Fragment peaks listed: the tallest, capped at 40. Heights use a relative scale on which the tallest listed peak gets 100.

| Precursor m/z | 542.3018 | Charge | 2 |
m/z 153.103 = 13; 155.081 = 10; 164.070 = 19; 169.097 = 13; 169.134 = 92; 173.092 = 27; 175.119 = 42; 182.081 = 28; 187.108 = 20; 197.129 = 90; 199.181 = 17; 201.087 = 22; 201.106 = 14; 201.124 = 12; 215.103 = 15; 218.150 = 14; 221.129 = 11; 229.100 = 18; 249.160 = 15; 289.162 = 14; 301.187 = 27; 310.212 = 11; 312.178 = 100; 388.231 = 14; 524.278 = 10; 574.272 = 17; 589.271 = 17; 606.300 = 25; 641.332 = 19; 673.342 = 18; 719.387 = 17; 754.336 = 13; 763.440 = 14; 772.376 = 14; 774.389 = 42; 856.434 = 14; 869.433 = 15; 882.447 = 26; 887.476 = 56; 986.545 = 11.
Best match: PVITVFDHR
Match probability: 0.99
Mods: none
Molecular formula: C50H78N14O13
Calculated monoisotopic mass: 1082.5873 Da
Error: +1.6 ppm
Intensity explained: 50%
Termini: one end was not made by the enzyme
Peak annotations: a2 (169.134), y1 (175.119), b2 (197.129), internal-TV (201.124), b3 (310.212), y2 (312.178), y4 (574.272), y5 (673.342), y6 (774.389), y7 (887.476), y8 (986.545)

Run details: The digest was prepared with trypsin. MS/MS acquired on Q Exactive.